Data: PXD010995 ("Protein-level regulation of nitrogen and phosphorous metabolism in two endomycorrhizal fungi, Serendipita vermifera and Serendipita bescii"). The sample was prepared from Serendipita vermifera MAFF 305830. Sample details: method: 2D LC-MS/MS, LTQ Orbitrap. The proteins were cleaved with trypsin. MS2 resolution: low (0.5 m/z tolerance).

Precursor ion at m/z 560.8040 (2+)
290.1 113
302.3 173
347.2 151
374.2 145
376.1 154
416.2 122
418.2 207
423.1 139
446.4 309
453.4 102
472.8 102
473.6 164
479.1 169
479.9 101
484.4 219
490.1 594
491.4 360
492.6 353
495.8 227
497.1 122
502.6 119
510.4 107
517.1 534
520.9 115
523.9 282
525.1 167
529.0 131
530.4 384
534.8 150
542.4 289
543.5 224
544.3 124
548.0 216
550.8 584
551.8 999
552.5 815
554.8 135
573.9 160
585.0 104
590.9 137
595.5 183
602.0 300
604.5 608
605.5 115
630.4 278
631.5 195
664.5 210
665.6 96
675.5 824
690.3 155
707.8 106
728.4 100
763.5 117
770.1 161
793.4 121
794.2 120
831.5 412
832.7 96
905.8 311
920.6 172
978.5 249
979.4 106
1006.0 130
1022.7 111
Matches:
- AAFGVAIDTQK	firm, 99%
PTMs: none
Formula: C50H81N13O16
Calculated monoisotopic mass: 1119.5924 Da
Precursor error: +0.9 ppm
Share of listed intensity explained: 35%
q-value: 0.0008
Protein match: Voltage-dependent ion-selective channel (M408DRAFT_69877, A0A0C2WQD4)
Taxon: Serendipita vermifera
Precursor neutral mass: 1119.593 Da
Residues whose order the peaks leave open: T9-K11
Peak assignments: 551.8: prec-H2O^2 | 675.5: y6 | 604.5: y5 | 490.1: y9^2 | 831.5: y8 | 491.4: y4 | 446.4: b5 | 630.4: b7 | 978.5: y9 | 376.1: y3 | 347.2: b4 | 605.5: y5+i | 290.1: b3 | 979.4: y9+i